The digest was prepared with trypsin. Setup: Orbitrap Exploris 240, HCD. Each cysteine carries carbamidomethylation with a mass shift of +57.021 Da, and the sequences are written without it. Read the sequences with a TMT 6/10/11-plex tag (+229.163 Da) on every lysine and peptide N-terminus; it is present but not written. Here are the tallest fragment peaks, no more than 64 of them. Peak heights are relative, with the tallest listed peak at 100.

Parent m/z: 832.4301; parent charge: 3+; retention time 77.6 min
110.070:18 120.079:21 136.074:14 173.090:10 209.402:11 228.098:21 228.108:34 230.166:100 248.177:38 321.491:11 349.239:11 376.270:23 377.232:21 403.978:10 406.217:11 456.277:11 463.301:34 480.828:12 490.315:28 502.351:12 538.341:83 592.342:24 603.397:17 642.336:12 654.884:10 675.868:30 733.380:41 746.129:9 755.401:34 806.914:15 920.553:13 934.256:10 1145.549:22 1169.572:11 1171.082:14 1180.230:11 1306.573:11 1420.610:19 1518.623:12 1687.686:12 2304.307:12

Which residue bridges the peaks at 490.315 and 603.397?
The residue matching the gap of 113.082 is leucine or isoleucine (L/I), residue mass 113.084.

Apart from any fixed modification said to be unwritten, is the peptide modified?
Yes, it has deamidation on N5 and deamidation on N7.

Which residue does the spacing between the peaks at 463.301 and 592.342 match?
With a residue mass of 129.043, glutamate (E) matches the gap of 129.041.

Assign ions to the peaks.
376.270 y1, 463.301 y2, 592.342 y3, 755.401 y4, 1145.549 y7, 1420.610 y9, 377.232 b1, 490.315 b2, 603.397 b3, 480.828 b4^2+, 538.341 b5^2+, 675.868 b7^2+, 733.380 b8^2+, 806.914 b9^2+, 349.239 a1, 120.079 immonium F, 136.074 immonium Y, 230.166 intact tag

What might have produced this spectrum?
FLIKN[+0.9840]CN[+0.9840]DFQYESK
Confidence: very strong

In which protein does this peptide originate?
14-3-3 protein eta (Ywhah, P68510), residues 107 to 120.

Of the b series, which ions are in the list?
b1, b2, b3, b4, b5, b7, b8 and b9.